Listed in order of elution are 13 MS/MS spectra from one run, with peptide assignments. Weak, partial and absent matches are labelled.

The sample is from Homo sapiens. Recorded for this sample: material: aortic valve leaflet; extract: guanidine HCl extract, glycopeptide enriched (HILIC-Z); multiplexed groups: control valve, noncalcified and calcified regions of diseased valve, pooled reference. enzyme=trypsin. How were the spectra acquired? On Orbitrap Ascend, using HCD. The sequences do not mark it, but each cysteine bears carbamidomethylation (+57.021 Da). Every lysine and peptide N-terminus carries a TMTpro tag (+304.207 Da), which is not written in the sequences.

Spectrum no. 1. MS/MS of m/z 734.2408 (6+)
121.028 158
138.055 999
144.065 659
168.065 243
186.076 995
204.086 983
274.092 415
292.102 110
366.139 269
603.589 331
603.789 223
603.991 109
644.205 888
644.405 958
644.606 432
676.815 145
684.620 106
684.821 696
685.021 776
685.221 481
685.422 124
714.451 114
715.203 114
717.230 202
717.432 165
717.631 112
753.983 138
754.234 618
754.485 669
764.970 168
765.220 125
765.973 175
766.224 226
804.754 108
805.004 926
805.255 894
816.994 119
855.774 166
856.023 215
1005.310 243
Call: unknown
Observed mass: 4399.401 Da

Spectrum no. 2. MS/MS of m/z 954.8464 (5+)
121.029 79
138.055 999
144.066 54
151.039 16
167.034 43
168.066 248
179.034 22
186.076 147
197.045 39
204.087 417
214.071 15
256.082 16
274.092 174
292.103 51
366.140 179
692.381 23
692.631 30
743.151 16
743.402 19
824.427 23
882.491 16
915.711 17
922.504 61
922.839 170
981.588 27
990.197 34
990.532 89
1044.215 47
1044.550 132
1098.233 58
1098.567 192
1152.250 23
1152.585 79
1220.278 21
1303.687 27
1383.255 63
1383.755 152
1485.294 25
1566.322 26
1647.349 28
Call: unknown
Observed mass: 4769.196 Da

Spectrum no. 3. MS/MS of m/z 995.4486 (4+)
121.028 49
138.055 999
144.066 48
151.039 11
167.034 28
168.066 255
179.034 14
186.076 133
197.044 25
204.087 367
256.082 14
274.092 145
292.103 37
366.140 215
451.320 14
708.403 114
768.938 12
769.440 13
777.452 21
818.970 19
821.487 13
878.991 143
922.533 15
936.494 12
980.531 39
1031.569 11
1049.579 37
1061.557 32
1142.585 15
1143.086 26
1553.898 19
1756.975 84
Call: GGNVTLPCK, glycosylated (about 2425 Da of glycan, composition uncertain)
Estimated probability: 90%
Could also be: none
Observed mass: 3977.765 Da
Fragment matches: 138.055 [oxonium HexNAc fragment] | 144.066 [oxonium HexNAc fragment] | 168.066 [oxonium HexNAc-2H2O] | 186.076 [oxonium HexNAc-H2O] | 204.087 [oxonium HexNAc] | 274.092 [oxonium NeuAc-H2O] | 292.103 [oxonium NeuAc] | 366.140 [oxonium HexHexNAc] | 451.320 [y1+] | 708.403 [y3+] | 777.452 [Y0++] | 821.487 [y4+] | 878.991 [Y1++] | 922.533 [y5+] | 980.531 [Y2++] | 1061.557 [Y3++] | 1142.585 [Y4++] | 1143.086 [Y4++ M+1] | 1553.898 [Y0+] | 1756.975 [Y1+]

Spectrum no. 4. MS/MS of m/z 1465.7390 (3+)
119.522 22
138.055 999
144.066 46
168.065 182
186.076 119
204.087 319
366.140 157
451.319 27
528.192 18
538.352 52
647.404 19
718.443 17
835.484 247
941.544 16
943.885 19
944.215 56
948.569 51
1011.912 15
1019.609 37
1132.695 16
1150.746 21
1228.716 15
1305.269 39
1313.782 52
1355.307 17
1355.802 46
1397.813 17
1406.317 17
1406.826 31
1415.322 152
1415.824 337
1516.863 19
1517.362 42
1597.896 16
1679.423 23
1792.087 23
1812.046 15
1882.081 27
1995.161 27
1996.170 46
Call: TQLAKNETLALPAESK carrying about 1769 Da of N-glycan of unsettled composition
Estimated probability: 90%
Could also be: none
Observed mass: 4394.195 Da
Fragment matches: 138.055 [oxonium HexNAc fragment] | 144.066 [oxonium HexNAc fragment] | 168.065 [oxonium HexNAc-2H2O] | 186.076 [oxonium HexNAc-H2O] | 204.087 [oxonium HexNAc] | 366.140 [oxonium HexHexNAc] | 451.319 [y1+] | 528.192 [oxonium Hex2HexNAc] | 538.352 [y2+] | 647.404 [b3+] | 718.443 [b4+] | 835.484 [y5+] | 943.885 [Y1+++] | 944.215 [Y1+++ M+1] | 948.569 [y6+] | 1019.609 [y7+] | 1132.695 [y8+] | 1150.746 [b5+] | 1313.782 [Y0++] | 1415.322 [Y1++] | 1415.824 [Y1++ M+1] | 1516.863 [Y2++] | 1517.362 [Y2++ M+1] | 1597.896 [Y3++] | 1792.087 [b11+]

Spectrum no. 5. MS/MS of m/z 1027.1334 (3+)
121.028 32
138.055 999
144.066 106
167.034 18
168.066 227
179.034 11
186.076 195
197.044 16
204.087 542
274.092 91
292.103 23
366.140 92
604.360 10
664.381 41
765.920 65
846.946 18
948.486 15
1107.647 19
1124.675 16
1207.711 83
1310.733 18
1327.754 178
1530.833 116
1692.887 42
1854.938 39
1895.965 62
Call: no confident match
Observed mass: 3078.378 Da

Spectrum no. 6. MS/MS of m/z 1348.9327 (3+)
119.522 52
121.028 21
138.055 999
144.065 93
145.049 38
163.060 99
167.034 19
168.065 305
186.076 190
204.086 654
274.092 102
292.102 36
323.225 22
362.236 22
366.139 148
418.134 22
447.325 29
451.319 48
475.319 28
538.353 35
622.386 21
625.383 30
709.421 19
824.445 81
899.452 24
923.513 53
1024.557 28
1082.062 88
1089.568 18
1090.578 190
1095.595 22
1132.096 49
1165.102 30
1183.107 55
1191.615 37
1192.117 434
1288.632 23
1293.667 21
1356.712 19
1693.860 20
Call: GIFSDVTASVCNSSK, glycosylated (about 1865 Da of glycan, composition uncertain)
Estimated probability: 90%
Could also be: none
Observed mass: 4043.776 Da
Fragment matches: 138.055 [oxonium HexNAc fragment] | 144.065 [oxonium HexNAc fragment] | 168.065 [oxonium HexNAc-2H2O] | 186.076 [oxonium HexNAc-H2O] | 204.086 [oxonium HexNAc] | 362.236 [b1+] | 366.139 [oxonium HexHexNAc] | 447.325 [a2+] | 451.319 [y1+] | 475.319 [b2+] | 538.353 [y2+] | 622.386 [b3+] | 625.383 [y3+] | 709.421 [b4+] | 824.445 [b5+] | 899.452 [y5+] | 923.513 [b6+] | 1024.557 [b7+] | 1090.578 [Y0++] | 1095.595 [b8+] | 1192.117 [Y1++] | 1293.667 [Y2++] | 1356.712 [y10+]

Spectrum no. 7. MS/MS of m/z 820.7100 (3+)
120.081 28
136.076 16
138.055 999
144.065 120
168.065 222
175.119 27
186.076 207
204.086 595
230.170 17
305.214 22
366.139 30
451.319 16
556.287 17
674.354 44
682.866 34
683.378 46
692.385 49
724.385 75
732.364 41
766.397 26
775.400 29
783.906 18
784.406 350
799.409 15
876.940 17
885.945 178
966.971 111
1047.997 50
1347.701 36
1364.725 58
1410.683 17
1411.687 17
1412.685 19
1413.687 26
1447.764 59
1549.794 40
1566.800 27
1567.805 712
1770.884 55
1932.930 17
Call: FN[Glycan:HexNAc3Hex3]GSVSFFR
Estimated probability: 90%
Could also be: none
From protein: Microfibril-associated glycoprotein 4 (MFAP4, P55083); Residues: 86-94; Observed mass: 2459.108 Da; Order taken from the database: F1-N2, G3-V5, S6-F8
Fragment matches: 120.081 [immonium F] | 138.055 [oxonium HexNAc fragment] | 144.065 [oxonium HexNAc fragment] | 168.065 [oxonium HexNAc-2H2O] | 175.119 [y1+] | 186.076 [oxonium HexNAc-H2O] | 204.086 [oxonium HexNAc] | 305.214 [cleaved tag] | 366.139 [oxonium HexHexNAc] | 556.287 [y4+] | 682.866 [Y0++] | 724.385 [y6-H2O+] | 784.406 [Y1++] | 799.409 [y7+] | 885.945 [Y2++] | 966.971 [Y3++] | 1047.997 [Y4++] | 1364.725 [Y0+] | 1567.805 [Y1+] | 1770.884 [Y2+] | 1932.930 [Y3+]

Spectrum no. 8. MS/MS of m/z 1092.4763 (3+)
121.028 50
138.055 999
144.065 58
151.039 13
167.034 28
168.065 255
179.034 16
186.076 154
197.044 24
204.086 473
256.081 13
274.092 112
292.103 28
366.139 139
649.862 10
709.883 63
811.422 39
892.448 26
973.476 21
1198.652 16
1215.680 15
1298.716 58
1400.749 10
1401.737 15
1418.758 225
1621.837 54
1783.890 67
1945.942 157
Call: unknown
Observed mass: 3274.407 Da

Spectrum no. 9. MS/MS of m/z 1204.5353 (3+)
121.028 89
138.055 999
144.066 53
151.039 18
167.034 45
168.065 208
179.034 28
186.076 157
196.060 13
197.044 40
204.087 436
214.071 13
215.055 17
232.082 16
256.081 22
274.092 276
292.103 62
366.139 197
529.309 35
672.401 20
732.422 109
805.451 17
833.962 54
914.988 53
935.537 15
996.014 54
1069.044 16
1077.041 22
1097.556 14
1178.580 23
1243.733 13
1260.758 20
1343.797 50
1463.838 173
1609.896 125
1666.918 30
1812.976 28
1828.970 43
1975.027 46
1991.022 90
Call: no confident match
Observed mass: 3610.584 Da

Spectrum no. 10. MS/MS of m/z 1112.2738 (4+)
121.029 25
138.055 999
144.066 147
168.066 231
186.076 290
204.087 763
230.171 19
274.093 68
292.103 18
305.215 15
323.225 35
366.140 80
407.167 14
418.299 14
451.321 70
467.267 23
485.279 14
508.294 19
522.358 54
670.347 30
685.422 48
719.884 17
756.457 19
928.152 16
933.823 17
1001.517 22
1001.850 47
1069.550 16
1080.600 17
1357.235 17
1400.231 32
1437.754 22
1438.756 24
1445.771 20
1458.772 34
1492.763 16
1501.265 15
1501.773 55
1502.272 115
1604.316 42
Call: no confident match
Observed mass: 4445.066 Da

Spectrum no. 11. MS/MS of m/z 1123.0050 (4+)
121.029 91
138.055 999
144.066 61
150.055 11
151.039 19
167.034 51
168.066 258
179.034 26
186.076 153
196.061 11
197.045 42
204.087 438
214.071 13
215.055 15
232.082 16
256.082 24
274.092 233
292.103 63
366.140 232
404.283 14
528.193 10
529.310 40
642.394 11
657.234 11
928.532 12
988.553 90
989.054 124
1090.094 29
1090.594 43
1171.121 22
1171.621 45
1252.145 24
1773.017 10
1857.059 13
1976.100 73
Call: VEAAQNLTLPGSLR with an N-glycan of about 2716 Da, composition not settled
Estimated probability: 90%
Could also be: none
Observed mass: 4487.991 Da
Fragment matches: 138.055 [oxonium HexNAc fragment] | 144.066 [oxonium HexNAc fragment] | 168.066 [oxonium HexNAc-2H2O] | 186.076 [oxonium HexNAc-H2O] | 204.087 [oxonium HexNAc] | 274.092 [oxonium NeuAc-H2O] | 292.103 [oxonium NeuAc] | 366.140 [oxonium HexHexNAc] | 404.283 [b1+] | 528.193 [oxonium Hex2HexNAc] | 529.310 [y5+] | 642.394 [y6+] | 657.234 [oxonium HexHexNAcNeuAc] | 988.553 [Y1++] | 989.054 [Y1++ M+1] | 1090.094 [Y2++] | 1090.594 [Y2++ M+1] | 1171.121 [Y3++] | 1171.621 [Y3++ M+1] | 1252.145 [Y4++] | 1773.017 [Y0+] | 1976.100 [Y1+]

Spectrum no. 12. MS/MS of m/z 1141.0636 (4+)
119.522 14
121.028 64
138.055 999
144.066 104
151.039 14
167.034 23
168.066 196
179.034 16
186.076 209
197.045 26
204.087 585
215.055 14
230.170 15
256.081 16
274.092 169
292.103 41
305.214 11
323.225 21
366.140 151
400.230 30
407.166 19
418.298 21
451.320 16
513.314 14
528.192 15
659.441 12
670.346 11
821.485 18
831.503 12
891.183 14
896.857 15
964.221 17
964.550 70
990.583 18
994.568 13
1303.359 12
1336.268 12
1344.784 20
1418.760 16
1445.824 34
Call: none found
Observed mass: 4560.225 Da

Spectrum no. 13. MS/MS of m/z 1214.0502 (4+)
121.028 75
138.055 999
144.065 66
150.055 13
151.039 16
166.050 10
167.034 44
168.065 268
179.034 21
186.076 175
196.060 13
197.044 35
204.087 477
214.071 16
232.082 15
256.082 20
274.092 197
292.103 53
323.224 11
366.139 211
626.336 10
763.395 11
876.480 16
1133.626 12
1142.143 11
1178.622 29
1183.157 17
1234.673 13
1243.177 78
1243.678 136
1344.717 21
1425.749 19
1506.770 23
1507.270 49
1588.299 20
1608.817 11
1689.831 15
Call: not identified
Observed mass: 4852.172 Da